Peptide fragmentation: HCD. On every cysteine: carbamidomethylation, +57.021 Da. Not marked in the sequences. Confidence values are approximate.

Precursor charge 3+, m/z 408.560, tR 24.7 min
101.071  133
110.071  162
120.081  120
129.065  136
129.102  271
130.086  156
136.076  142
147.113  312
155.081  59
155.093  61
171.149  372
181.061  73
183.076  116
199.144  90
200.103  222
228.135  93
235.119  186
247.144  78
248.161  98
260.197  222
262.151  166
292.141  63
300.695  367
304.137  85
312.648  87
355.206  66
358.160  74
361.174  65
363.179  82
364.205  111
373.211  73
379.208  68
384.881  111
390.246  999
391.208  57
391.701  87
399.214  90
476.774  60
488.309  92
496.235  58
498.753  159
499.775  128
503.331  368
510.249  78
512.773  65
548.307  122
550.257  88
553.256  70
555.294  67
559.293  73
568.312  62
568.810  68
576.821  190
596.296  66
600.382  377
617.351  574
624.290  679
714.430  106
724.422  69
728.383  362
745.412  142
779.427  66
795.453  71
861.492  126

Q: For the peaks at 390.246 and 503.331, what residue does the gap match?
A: Delta = 113.085; match: leucine or isoleucine (L/I) (residue mass 113.084).

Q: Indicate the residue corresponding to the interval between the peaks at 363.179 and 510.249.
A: Between the peaks lies a gap of 147.070, matching phenylalanine (F), for which the residue mass is 147.068.

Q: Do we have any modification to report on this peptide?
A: None.

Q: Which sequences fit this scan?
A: AGPHFNPLSRK
P(correct): 99%
Not ruled out: n/a

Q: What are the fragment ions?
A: {"a2": 101.071, "H immonium": 110.071, "F immonium": 120.081, "b2": 129.065, "y1-H2O": 129.102, "y1-NH3": 130.086, "y1": 147.113, "internal GP": 155.081, "internal PH": 235.119, "internal GPH": 292.141, "y5²⁺": 300.695, "b6-NH3²⁺": 304.137, "b6²⁺": 312.648, "b7²⁺": 361.174, "b4": 363.179, "y10³⁺": 384.881, "y3": 390.246, "y8²⁺": 499.775, "y4": 503.331, "b5": 510.249, "y9²⁺": 548.307, "y10-NH3²⁺": 568.312, "y10-NH3²⁺ iso1": 568.810, "y10²⁺": 576.821, "a6": 596.296, "y5": 600.382, "b6": 624.290, "y6": 714.430, "y7": 861.492}